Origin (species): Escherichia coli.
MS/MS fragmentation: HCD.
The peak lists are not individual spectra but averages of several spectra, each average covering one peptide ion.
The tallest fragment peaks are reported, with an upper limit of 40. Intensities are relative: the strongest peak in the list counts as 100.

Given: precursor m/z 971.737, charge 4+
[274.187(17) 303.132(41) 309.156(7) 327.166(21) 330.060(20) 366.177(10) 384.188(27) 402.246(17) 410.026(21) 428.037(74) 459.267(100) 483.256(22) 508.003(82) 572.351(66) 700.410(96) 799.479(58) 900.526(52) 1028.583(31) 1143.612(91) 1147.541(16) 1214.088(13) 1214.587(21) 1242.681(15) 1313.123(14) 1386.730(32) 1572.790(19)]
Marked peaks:
m/z 274.187: y2
m/z 402.246: y3
m/z 459.267: y4
m/z 572.351: y5
m/z 700.410: y6
m/z 799.479: y7
m/z 900.526: y8
m/z 1028.583: y9
m/z 1143.612: y10
m/z 1214.088: b24 2+
m/z 1214.587: b24 2+ isotope
m/z 1242.681: y11
m/z 1313.123: b27-NH3 2+
m/z 1386.730: y13
m/z 1572.790: y15
Putative IDs:
1. TPTTVN[+0.9840]GGTVHFKGEVVNAAC[+57.0215]AVDAGSVDQTVQLGQVR: leaning, 70%
2. TPTTVNGGTVHFKGEVVN[+0.9840]AAC[+57.0215]AVDAGSVDQTVQLGQVR: doubtful, 15%
Localization is not certain.